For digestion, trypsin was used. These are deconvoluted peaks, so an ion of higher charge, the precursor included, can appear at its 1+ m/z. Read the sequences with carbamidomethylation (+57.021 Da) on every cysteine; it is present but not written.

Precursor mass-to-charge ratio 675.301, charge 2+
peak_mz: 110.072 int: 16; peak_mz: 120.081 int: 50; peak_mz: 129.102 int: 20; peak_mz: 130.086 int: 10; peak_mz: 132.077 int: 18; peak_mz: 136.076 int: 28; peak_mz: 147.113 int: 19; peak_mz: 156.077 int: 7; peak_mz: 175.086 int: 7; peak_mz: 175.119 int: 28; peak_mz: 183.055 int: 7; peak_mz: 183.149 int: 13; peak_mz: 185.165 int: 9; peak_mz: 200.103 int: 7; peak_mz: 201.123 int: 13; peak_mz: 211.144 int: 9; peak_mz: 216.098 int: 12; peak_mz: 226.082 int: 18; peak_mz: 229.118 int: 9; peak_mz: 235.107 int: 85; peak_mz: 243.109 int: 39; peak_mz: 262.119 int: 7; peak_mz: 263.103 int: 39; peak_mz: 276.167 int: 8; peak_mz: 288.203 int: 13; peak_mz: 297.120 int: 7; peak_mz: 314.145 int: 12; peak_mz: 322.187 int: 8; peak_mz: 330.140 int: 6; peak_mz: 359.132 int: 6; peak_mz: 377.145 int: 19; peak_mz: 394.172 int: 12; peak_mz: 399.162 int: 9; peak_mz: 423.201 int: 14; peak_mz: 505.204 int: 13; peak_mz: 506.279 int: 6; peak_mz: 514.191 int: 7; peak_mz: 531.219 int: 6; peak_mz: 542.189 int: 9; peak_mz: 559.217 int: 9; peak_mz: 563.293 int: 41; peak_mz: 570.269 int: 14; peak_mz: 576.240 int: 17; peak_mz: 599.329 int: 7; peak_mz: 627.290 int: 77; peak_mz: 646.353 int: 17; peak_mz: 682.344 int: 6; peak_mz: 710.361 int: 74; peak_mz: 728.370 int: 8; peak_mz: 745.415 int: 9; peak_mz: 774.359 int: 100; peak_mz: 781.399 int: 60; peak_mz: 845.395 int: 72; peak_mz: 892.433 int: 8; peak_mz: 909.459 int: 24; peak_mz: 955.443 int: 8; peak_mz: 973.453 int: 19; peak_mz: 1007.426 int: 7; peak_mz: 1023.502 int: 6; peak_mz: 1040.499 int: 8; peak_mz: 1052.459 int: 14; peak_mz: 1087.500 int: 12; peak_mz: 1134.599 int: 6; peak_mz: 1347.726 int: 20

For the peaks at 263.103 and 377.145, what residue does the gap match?
Here the gap is 114.042, a match for asparagine (N) with its residue mass of 114.043.

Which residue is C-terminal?
R (arginine).

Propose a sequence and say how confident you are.
DFNQAFGFM(ox)TR
Assignment confidence: near certain, 99%
Not ruled out: -

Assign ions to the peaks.
120.08 [immonium F]; 175.12 [y1]; 200.10 [int. QA]; 235.11 [a2]; 243.11 [int. NQ]; 262.12 [int. FN]; 263.10 [b2]; 276.17 [y2]; 314.15 [y5++]; 359.13 [b3-H2O]; 377.15 [b3]; 423.20 [y3]; 505.20 [b4]; 559.22 [b5-NH3]; 563.29 [y5-CH4SO]; 570.27 [y4]; 576.24 [b5]; 627.29 [y5]; 710.36 [y6-CH4SO]; 774.36 [y6]; 781.40 [y7-CH4SO]; 845.40 [y7]; 909.46 [y8-CH4SO]; 955.44 [y8-H2O]; 973.45 [y8]; 1023.50 [y9-CH4SO]; 1087.50 [y9]

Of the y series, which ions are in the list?
y1, y2, y3, y4, y5, y6, y7, y8 and y9.